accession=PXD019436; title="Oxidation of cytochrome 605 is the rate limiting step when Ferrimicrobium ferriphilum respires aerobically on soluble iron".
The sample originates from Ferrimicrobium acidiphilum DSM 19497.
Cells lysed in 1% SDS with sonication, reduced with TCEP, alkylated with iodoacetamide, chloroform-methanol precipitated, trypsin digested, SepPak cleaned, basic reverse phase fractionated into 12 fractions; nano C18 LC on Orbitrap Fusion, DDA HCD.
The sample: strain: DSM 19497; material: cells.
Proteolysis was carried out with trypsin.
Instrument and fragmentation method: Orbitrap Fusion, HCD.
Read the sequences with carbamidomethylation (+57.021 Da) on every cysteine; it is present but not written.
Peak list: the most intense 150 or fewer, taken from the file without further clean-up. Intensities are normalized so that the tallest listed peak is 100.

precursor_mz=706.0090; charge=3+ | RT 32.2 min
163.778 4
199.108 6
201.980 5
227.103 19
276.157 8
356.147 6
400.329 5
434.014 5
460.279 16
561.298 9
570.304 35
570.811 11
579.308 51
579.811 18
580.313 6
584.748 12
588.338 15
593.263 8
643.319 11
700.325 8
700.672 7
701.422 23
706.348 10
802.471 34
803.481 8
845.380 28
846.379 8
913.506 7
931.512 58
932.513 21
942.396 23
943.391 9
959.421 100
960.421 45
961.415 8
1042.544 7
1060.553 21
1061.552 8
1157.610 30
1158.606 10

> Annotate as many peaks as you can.
y2 +EK: 276.16
y4 +AL: 460.28
y5 +Q: 588.34
y6 +L: 701.42
y7 +T: 802.47
y8 +E: 931.51
y9 +E: 1060.55
y10 +P: 1157.61
y10²⁺: 579.31
b6: 643.32
b8 +SD: 845.38
b9 +N: 959.42
b11²⁺ +PE: 593.26
y8-H2O: 913.51
y9-H2O: 1042.54
y10-H2O²⁺: 570.30
b9-NH3: 942.40
b11-NH3²⁺: 584.75
internal PE-CO: 199.11
internal PE: 227.10
internal PEE: 356.15
y10²⁺ M+1: 579.81
y10²⁺ M+2: 580.31
y7 M+1: 803.48
b8 M+1: 846.38
y8 M+1: 932.51
b9-NH3 M+1: 943.39
b9 M+1: 960.42
y9 M+1: 1061.55
y10 M+1: 1158.61

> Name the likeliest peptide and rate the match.
GDNRVTSDNPEETLQALEK 99%